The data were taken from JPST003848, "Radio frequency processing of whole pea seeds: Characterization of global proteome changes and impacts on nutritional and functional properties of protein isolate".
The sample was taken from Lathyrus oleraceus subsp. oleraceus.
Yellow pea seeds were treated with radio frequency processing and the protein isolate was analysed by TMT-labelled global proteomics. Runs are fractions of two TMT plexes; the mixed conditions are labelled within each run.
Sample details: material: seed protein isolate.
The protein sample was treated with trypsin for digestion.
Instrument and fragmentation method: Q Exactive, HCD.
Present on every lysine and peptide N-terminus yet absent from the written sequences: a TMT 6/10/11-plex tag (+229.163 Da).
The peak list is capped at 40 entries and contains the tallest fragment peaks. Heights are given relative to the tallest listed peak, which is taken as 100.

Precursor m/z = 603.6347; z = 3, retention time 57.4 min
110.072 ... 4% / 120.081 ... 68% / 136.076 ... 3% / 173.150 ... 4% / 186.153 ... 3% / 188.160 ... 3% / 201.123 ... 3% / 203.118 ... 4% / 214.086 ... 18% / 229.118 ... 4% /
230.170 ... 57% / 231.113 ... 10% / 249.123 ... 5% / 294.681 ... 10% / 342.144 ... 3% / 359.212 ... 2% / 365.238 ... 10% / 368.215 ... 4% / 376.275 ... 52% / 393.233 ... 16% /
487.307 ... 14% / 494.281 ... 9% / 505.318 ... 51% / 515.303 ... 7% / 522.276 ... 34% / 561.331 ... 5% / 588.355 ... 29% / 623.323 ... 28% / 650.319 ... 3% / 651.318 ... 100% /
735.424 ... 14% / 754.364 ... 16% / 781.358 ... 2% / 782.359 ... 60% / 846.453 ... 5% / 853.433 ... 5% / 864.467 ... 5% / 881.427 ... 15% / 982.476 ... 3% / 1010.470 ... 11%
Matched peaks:
- y1, 376.275
- y2, 505.318
- b1, 393.233
- b2, 522.276
- b3, 651.318
- b4, 782.359
- b5, 881.427
- b6, 1010.470
- y2-H2O, 487.307
- y3-CH4SO, 588.355
- y4-CH4SO, 735.424
- y5-CH4SO, 864.467
- a1, 365.238
- a2, 494.281
- a3, 623.323
- a4, 754.364
- a5, 853.433
- a6, 982.476
- int. VE-CO, 201.123
- int. VE, 229.118
- F immonium, 120.081
- Y immonium, 136.076
- cleaved tag, 230.170
Interpretation: YEEMVEFM(ox)EK
Est. probability: 99%
Lower-ranked matches: none
Formula: C75[13C]8H127N13[15N]2O25S2 | Share of listed intensity explained: 87% | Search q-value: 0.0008 | Observed mass: 1807.882 Da | Stretches of unproven order: F7-M8